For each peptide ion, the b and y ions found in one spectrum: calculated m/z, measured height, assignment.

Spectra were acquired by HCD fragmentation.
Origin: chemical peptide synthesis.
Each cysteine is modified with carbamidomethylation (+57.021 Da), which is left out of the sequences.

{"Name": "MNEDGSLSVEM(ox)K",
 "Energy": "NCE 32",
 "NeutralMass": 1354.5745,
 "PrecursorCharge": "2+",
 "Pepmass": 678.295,
 "peaks": [[147.113,140,"y1"],[246.091,999,"b2"],[294.148,629,"y2"],[375.133,260,"b3"],[423.191,390,"y3"],[490.160,70,"b4"],[522.259,320,"y4"],[547.182,20,"b5"],[609.291,759,"y5"],[722.375,400,"y6"],[747.298,20,"b7"],[809.407,240,"y7"],[866.429,629,"y8"],[981.456,649,"y9"],[1110.498,430,"y10"],[1224.541,160,"y11"]]}

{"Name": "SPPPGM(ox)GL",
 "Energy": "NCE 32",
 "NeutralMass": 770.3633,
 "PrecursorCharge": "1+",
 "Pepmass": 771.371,
 "peaks": [[185.092,160,"b2"],[282.145,130,"b3"],[336.159,10,"y3"],[436.219,30,"b5"],[490.233,130,"y5"],[583.254,30,"b6"],[587.286,999,"y6"],[684.339,150,"y7"]]}

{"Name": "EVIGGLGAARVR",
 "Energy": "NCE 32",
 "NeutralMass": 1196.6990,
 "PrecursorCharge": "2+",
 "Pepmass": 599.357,
 "peaks": [[175.119,470,"y1"],[229.118,679,"b2"],[274.187,70,"y2"],[315.196,40,"y6^2"],[342.202,40,"b3"],[371.738,50,"y7^2"],[400.248,70,"y8^2"],[428.759,200,"y9^2"],[456.245,80,"b5"],[485.301,999,"y10^2"],[501.326,50,"y4"],[534.835,569,"y11^2"],[569.329,70,"b6"],[629.384,290,"y6"],[742.468,110,"y7"],[799.490,160,"y8"],[856.511,719,"y9"],[924.526,130,"b10"],[969.595,300,"y10"],[1023.595,130,"b11"]]}

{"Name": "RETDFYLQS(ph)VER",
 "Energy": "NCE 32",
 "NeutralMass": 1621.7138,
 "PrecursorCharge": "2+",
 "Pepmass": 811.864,
 "peaks": [[175.119,589,"y1"],[286.151,90,"b2"],[304.162,140,"y2"],[403.230,190,"y3"],[502.226,999,"b4"],[570.228,50,"y4"],[649.294,110,"b5"],[925.441,270,"b7"],[1053.500,130,"b8"],[1121.503,90,"y8"]]}

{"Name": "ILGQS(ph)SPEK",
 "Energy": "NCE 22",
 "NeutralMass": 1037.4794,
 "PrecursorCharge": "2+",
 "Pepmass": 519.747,
 "peaks": [[147.113,40,"y1"],[227.175,410,"b2"],[284.197,30,"b3"],[373.208,30,"y3"],[406.663,20,"y7^2"],[412.255,20,"b4"],[460.240,30,"y4"],[463.205,190,"y8^2"],[627.239,40,"y5"],[755.297,20,"y6"],[812.319,999,"y7"],[892.381,10,"b8"],[925.403,190,"y8"]]}

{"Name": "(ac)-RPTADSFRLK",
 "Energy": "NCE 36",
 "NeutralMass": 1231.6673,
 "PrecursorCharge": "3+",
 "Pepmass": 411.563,
 "peaks": [[147.113,140,"y1"],[199.119,999,"b1"],[260.197,70,"y2"],[282.187,70,"y4^2"],[296.172,50,"b2"],[325.703,260,"y5^2"],[383.216,110,"y6^2"],[397.219,779,"b3"],[416.298,220,"y3"],[418.735,10,"y7^2"],[468.257,270,"b4"],[469.259,60,"y8^2"],[487.246,160,"b8^2"],[543.788,10,"b9^2"],[563.366,410,"y4"],[583.283,380,"b5"],[650.398,440,"y5"],[670.315,50,"b6"],[765.425,260,"y6"],[817.384,10,"b7"],[836.462,40,"y7"],[937.510,10,"y8"]]}

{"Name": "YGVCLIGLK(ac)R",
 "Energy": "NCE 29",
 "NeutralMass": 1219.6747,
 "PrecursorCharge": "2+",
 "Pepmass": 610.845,
 "peaks": [[175.119,70,"y1"],[221.092,270,"b2"],[320.160,120,"b3"],[345.224,120,"y2"],[451.268,100,"y7^2"],[458.309,90,"y3"],[480.191,110,"b4"],[500.802,40,"y8^2"],[515.330,999,"y4"],[593.275,120,"b5"],[628.414,779,"y5"],[706.359,50,"b6"],[741.498,440,"y6"],[763.381,20,"b7"],[901.529,609,"y7"],[1000.597,40,"y8"],[1057.619,100,"y9"]]}